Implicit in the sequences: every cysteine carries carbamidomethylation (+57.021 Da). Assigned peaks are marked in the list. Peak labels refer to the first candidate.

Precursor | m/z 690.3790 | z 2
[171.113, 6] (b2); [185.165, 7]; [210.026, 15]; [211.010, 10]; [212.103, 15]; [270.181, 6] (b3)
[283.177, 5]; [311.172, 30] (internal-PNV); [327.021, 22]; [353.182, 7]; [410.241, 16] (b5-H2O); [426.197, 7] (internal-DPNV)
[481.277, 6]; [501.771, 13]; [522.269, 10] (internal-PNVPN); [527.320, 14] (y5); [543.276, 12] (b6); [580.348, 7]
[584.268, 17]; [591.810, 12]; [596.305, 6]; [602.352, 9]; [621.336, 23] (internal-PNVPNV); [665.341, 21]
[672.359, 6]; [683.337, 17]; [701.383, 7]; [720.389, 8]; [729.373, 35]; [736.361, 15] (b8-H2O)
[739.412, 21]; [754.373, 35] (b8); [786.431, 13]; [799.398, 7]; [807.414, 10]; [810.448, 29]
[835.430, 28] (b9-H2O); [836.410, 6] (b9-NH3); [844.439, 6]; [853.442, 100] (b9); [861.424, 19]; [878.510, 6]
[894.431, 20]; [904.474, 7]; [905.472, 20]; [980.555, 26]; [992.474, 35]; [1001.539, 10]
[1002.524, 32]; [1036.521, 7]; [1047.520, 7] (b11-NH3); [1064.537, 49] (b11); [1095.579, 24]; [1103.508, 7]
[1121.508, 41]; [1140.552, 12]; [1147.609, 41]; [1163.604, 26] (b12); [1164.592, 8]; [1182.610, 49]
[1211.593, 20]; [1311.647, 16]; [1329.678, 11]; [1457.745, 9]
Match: VAVSADPNVPNVVV (0.99)
PTMs: none
Theoretical neutral mass: 1378.7456 Da
Explained intensity: 34%
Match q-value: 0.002
Species: Homo sapiens
Precursor neutral mass: 1378.743 Da
Stretches of unproven order: V1-A2, S4-D6, P7-N8, P10-N11

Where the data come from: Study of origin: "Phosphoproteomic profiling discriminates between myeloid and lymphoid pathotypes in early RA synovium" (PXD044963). The origin of the sample is Homo sapiens. Experimental condition: material: synovial tissue biopsy; clinical group: rheumatoid arthritis, lymphoid pathotype; treatment: none (treatment-naive); extract: total proteome. Proteins were digested with trypsin. Instrument = Q Exactive.